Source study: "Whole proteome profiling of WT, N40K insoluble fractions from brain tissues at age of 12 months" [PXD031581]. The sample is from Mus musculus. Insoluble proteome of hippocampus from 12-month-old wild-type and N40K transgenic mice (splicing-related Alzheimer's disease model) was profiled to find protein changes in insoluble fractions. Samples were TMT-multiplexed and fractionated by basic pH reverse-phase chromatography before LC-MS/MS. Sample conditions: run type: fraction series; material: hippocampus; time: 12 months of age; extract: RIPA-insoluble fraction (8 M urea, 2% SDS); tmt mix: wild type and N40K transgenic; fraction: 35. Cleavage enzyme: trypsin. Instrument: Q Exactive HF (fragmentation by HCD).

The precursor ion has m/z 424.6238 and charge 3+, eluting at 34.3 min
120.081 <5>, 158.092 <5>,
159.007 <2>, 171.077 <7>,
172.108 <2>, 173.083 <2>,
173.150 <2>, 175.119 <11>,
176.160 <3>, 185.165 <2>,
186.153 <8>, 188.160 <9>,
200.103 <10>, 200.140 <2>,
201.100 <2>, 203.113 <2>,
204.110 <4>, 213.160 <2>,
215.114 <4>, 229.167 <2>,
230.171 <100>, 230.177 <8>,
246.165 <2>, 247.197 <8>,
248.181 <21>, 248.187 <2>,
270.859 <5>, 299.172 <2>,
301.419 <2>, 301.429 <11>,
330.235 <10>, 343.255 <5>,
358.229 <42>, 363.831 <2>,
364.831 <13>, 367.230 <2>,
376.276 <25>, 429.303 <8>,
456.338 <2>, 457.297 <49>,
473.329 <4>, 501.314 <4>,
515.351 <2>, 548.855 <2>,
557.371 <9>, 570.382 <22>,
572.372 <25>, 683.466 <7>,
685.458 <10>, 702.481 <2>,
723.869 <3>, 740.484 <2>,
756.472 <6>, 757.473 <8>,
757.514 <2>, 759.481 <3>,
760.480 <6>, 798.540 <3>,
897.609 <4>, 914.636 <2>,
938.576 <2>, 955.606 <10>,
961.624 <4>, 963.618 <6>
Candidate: (tmt)-QVLLGRK(tmt)
ID confidence: confident
PTMs: a TMT 6/10/11-plex tag on the N-terminus and a TMT 6/10/11-plex tag on K7
Formula: C52[13C]8H108N14[15N]2O13
Calculated mass: 1270.8491 Da
Error: +0.4 ppm
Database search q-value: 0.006
Measured neutral mass: 1270.850 Da
Fragment annotation:
| m/z | ion |
|---|---|
| 376.276 | y1 |
| 702.481 | y4 |
| 914.636 | y6 |
| 358.229 | b1 |
| 457.297 | b2 |
| 570.382 | b3 |
| 683.466 | b4 |
| 740.484 | b5 |
| 515.351 | y2-NH3 |
| 572.372 | y3-NH3 |
| 685.458 | y4-NH3 |
| 798.540 | y5-NH3 |
| 897.609 | y6-NH3 |
| 330.235 | a1 |
| 429.303 | a2 |
| 230.171 | tag ion |